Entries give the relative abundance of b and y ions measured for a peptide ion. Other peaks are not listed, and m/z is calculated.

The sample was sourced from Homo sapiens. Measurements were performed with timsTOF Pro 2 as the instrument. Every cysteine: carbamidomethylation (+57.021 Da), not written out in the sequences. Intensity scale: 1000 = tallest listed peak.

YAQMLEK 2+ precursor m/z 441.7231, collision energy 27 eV
235.108 = 284 "b2"; 363.166 = 376 "b3"; 389.239 = 477 "y3"; 520.280 = 248 "y4"; 648.339 = 1000 "y5"; 719.376 = 110 "y6"

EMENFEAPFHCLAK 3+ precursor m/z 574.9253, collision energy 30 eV
218.150 = 574 "y2"; 261.090 = 488 "b2"; 314.665 = 333 "y5(2+)"; 331.234 = 426 "y3"; 388.200 = 395 "y6(2+)"; 436.726 = 1000 "y7(2+)"; 472.245 = 791 "y8(2+)"; 491.265 = 450 "y4"; 504.176 = 302 "b4"; 536.766 = 380 "y9(2+)";
610.300 = 473 "y10(2+)"; 628.324 = 558 "y5"; 651.244 = 248 "b5"; 667.322 = 380 "y11(2+)"; 731.843 = 969 "y12(2+)"; 775.392 = 101 "y6"; 797.363 = 496 "y13(2+)"; 851.324 = 78 "b7"; 872.445 = 674 "y7"; 943.482 = 473 "y8";
1072.524 = 163 "y9"; 1219.593 = 287 "y10"

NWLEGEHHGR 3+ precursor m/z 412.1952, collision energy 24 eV
232.140 = 234 "y2"; 301.130 = 351 "b2"; 346.665 = 694 "y6(2+)"; 369.199 = 225 "y3"; 411.186 = 585 "y7(2+)"; 414.214 = 99 "b3"; 467.728 = 1000 "y8(2+)"; 506.258 = 333 "y4"; 543.256 = 604 "b4"; 635.301 = 99 "y5";
692.322 = 432 "y6"; 821.365 = 99 "y7"

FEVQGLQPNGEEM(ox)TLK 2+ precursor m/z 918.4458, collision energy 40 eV
260.197 = 222 "y2"; 277.118 = 833 "b2"; 361.245 = 557 "y3"; 376.187 = 507 "b3"; 504.245 = 571 "b4"; 508.280 = 59 "y4"; 561.267 = 414 "b5"; 637.323 = 49 "y5"; 674.351 = 916 "b6"; 766.365 = 118 "y6";
802.409 = 1000 "b7"; 823.387 = 276 "y7"; 937.430 = 113 "y8"; 1034.482 = 813 "y9"; 1070.526 = 108 "b10"; 1162.541 = 256 "y10"; 1275.625 = 133 "y11"; 1332.646 = 99 "y12"

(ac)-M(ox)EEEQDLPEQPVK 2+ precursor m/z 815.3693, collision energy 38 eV
319.096 = 202 "b2"; 343.234 = 327 "y3"; 448.138 = 792 "b3"; 471.293 = 125 "y4"; 577.181 = 322 "b4"; 600.335 = 185 "y5"; 697.388 = 1000 "y6"; 705.240 = 155 "b5"; 810.472 = 131 "y7"; 820.267 = 286 "b6";
925.499 = 322 "y8"; 933.351 = 131 "b7"; 1053.557 = 208 "y9"; 1182.600 = 161 "y10"

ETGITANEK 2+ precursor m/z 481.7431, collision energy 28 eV
276.155 = 616 "y2"; 390.198 = 493 "y3"; 461.235 = 1000 "y4"; 562.283 = 658 "y5"; 675.367 = 616 "y6"; 732.389 = 301 "y7"; 833.436 = 151 "y8"

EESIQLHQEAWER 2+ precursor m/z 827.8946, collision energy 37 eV
259.092 = 1000 "b2"; 346.124 = 672 "b3"; 459.209 = 590 "b4"; 490.241 = 443 "y3"; 561.278 = 459 "y4"; 587.267 = 377 "b5"; 690.321 = 639 "y5"; 700.351 = 820 "b6"; 818.379 = 394 "y6"; 837.410 = 361 "b7";
955.438 = 394 "y7"; 1068.522 = 475 "y8"; 1094.511 = 672 "b9"; 1196.581 = 246 "y9"